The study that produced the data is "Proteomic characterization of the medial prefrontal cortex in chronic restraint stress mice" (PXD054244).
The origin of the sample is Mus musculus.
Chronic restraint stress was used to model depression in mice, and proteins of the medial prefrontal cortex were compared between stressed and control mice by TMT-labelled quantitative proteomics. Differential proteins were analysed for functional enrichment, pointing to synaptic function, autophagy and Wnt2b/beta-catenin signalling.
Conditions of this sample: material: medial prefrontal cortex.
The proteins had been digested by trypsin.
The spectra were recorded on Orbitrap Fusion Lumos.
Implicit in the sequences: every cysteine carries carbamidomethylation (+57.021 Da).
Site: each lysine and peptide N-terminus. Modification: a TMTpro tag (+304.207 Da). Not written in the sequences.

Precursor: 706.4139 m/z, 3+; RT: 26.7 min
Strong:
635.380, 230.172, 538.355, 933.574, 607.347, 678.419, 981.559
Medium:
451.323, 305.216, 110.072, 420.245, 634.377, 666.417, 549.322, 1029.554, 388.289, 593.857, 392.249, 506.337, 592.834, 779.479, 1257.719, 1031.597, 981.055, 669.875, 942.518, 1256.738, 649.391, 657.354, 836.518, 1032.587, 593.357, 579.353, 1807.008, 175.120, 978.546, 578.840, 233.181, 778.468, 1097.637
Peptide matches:
1. DKMNSPGLQSK (confidence 99%)
Calculated mass: 2116.2132 Da
Bonds covered: 8 of 10
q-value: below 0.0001
Source protein: Citron Rho-interacting kinase (Cit, P49025)
Position in protein: 1454-1464
Order not shown by the fragments: K2-N4
Marked peaks: tag ion at 305.216, a1 at 392.249, b1 at 420.245, y1 at 451.323, y2 at 538.355, b4++ at 549.322, b5++ at 592.834, y3-NH3 at 649.391, y3 at 666.417, b7++ at 669.875, y5 at 836.518, y6 at 933.574, b4 at 1097.637